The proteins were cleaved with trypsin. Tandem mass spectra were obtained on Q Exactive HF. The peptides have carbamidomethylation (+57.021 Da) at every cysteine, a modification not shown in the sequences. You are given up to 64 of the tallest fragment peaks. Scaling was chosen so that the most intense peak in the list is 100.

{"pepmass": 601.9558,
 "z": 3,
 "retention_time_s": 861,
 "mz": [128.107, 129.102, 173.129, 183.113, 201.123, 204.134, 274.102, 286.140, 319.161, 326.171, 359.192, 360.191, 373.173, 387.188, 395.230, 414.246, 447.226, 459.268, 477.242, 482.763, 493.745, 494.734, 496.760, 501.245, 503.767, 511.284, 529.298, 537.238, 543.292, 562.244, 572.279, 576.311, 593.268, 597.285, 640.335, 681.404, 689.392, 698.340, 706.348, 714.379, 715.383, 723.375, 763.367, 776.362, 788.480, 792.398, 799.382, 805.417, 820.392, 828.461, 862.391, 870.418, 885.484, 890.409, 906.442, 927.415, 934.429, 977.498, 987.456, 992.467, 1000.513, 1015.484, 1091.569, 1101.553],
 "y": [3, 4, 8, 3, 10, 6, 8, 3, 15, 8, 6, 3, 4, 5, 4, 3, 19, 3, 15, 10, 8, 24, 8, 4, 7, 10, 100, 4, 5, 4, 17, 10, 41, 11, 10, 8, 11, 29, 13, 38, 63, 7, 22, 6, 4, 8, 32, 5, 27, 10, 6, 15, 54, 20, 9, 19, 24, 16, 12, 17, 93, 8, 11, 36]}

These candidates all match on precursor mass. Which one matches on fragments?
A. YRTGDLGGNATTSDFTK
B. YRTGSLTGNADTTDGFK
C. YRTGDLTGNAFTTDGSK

A
Totals of matched b and y ions: 10 for A, 0 for B and 2 for C.

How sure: 99%
Annotated peaks: 129.10 y1-H2O, 274.10 TGD internal, 286.14 GDL internal, 387.19 TGDL internal, 395.23 y3, 494.73 b10-NH3^2+, 593.27 b5, 597.29 y5, 698.34 y6, 706.35 b6, 763.37 b7, 792.40 a8, 799.38 y7, 820.39 b8, 870.42 y8, 906.44 a9, 934.43 b9, 987.46 b10-H2O